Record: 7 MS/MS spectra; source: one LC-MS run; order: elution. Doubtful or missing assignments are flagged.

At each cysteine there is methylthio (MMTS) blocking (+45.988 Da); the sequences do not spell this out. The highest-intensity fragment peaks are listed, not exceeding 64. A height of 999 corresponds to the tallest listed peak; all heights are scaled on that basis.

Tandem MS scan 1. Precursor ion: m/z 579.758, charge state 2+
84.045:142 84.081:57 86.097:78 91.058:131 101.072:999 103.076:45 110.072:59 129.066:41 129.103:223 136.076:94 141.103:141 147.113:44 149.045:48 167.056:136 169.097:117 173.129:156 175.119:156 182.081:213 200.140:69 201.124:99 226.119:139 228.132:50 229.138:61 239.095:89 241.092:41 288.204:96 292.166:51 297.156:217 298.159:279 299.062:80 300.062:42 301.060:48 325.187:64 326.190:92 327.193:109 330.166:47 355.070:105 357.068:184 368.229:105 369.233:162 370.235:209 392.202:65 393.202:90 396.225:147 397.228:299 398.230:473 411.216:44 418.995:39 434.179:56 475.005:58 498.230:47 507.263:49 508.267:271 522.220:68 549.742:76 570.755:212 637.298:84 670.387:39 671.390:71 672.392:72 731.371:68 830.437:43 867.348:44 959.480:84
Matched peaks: none made
What it could be: unassigned

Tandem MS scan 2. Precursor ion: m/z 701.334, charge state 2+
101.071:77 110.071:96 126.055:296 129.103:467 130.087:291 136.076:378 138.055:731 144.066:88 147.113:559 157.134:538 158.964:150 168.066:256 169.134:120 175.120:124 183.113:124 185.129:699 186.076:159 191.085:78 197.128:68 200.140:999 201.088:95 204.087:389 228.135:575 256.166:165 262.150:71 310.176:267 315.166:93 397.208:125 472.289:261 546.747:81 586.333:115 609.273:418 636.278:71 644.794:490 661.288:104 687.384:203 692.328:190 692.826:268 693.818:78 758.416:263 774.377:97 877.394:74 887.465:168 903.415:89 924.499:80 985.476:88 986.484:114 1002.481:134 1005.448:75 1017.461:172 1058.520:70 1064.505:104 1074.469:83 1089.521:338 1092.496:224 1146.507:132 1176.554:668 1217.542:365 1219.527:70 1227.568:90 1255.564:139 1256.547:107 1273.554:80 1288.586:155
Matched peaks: none made
What it could be: no reliable match

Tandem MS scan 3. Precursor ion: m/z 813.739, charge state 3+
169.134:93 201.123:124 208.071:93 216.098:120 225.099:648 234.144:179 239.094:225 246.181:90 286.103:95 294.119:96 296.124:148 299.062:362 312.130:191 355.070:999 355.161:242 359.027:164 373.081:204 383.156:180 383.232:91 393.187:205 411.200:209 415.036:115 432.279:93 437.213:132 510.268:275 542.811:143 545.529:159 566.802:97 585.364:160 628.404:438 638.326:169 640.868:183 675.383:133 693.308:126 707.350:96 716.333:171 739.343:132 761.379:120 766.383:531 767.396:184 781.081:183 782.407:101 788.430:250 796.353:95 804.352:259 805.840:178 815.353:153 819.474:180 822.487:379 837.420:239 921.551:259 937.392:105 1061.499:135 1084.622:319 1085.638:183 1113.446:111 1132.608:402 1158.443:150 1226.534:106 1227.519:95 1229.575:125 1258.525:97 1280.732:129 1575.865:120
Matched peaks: 225.099 is b2 | 766.383 is b7 | 628.404 is y6 | 822.487 is y8 | 1084.622 is y10 | 510.268 is b5 | 921.551 is y9 | 788.430 is y15-H3PO4++ | 355.161 is internal-QPE | 837.420 is y15++ | 411.200 is b4 | 393.187 is b4-H2O | 312.130 is b3 | 781.081 is prec-H3PO4+++ | 640.868 is y12++ | 638.326 is b6 | 542.811 is y10++ | 1061.499 is b10-H3PO4 | 675.383 is y13-H3PO4++ | 1280.732 is y12 | 1575.865 is y15-H3PO4 | 294.119 is b3-H2O | 432.279 is y4 | 383.232 is y7++ | 246.181 is y2
What it could be:
1. SHSVVQQPES[+79.9663]PVYVGHPVSVVK	confident

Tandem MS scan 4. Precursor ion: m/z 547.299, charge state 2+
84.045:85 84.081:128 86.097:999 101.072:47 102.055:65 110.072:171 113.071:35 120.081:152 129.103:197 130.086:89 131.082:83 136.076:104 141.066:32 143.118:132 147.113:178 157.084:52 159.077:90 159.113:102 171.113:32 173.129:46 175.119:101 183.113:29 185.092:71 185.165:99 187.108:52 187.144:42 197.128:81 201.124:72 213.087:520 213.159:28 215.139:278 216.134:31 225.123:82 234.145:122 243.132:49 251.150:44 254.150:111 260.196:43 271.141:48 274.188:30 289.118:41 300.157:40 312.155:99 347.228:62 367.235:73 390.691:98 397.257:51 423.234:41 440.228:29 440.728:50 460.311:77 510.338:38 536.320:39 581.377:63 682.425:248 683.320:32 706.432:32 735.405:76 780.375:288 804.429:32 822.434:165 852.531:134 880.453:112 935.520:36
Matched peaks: none made
What it could be: no confident match

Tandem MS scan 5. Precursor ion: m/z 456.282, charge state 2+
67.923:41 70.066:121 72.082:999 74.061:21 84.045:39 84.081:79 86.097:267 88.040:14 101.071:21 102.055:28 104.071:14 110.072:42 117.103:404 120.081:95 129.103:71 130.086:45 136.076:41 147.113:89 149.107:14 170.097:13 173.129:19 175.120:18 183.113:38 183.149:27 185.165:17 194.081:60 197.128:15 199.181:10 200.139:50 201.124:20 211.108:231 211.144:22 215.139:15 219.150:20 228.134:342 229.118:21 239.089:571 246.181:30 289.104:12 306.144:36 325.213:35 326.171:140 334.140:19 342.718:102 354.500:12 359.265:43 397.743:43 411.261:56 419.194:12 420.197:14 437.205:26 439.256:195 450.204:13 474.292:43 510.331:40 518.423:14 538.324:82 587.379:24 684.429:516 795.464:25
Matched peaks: 684.429 is y6 | 228.134 is b2 | 86.097 is immonium L/I | 211.108 is b2-NH3 | 70.066 is immonium P | 342.718 is y6++ | 147.113 is y1 | 538.324 is internal-PIP[+15.9949]TL | 84.081 is immonium K-NH3 | 129.103 is y1-H2O | 200.139 is a2 | 130.086 is y1-NH3 | 474.292 is y4 | 587.379 is y5 | 74.061 is immonium T
What it could be:
1. NIPIP[+15.9949]TLK	leaning

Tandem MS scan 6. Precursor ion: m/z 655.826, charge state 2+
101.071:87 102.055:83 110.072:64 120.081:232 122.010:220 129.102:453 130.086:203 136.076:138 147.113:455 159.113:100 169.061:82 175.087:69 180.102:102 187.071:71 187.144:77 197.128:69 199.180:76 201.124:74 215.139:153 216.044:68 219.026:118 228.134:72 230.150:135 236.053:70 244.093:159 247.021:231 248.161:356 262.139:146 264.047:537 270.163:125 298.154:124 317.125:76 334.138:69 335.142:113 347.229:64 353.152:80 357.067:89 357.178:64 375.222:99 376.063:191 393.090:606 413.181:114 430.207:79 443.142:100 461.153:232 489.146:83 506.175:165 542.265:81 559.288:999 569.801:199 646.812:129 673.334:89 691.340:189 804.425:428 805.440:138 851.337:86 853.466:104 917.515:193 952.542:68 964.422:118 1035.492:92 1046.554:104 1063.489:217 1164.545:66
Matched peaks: 147.113 is y1 | 129.102 is y1-H2O | 248.161 is y2 | 1063.489 is b10 | 130.086 is y1-NH3 | 569.801 is y10++ | 230.150 is y2-H2O | 646.812 is prec-H2O++ | 964.422 is b9 | 853.466 is y7 | 1035.492 is a10 | 851.337 is b8 | 102.055 is immonium E | 952.542 is y8 | 1164.545 is b11 | 347.229 is y3
What it could be:
1. GDGEVLEEIVTK and a sodium ion in place of a proton (+21.982 Da), position not fixed by the fragments	fairly confident

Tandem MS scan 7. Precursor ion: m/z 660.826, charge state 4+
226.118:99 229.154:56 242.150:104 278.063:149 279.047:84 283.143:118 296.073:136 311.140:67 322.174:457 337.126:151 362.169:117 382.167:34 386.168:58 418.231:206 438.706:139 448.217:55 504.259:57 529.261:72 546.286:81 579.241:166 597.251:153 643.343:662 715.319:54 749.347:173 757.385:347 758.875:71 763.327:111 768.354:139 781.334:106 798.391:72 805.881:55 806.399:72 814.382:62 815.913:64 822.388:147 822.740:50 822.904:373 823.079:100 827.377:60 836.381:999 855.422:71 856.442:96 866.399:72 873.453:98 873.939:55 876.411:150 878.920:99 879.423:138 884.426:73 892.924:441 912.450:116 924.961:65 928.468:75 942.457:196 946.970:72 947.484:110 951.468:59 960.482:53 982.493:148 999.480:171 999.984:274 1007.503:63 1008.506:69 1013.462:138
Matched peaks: 643.343 is y6 | 322.174 is y6++ | 822.904 is y15++ | 757.385 is y7 | 418.231 is y4 | 982.493 is y18++ | 873.453 is y16++ | 856.442 is y8 | 546.286 is y5 | 529.261 is y5-NH3 | 946.970 is y17++ | 386.168 is b5-H2O
What it could be:
1. SSGTASSVAFTPLQGLEIVNPQAAEK and a calcium ion in place of two protons (+37.947 Da), position not fixed by the fragments	tentative

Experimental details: Species of origin: Homo sapiens. The sample: strain: HEK293T; material: cells (anti-FLAG immunoprecipitate); treatment: empty vector control; time: 48 h after transfection; extract: glycine eluate, trypsin digest. The proteins had been digested by trypsin. Instrument used: Q Exactive. Fragmentation used: HCD.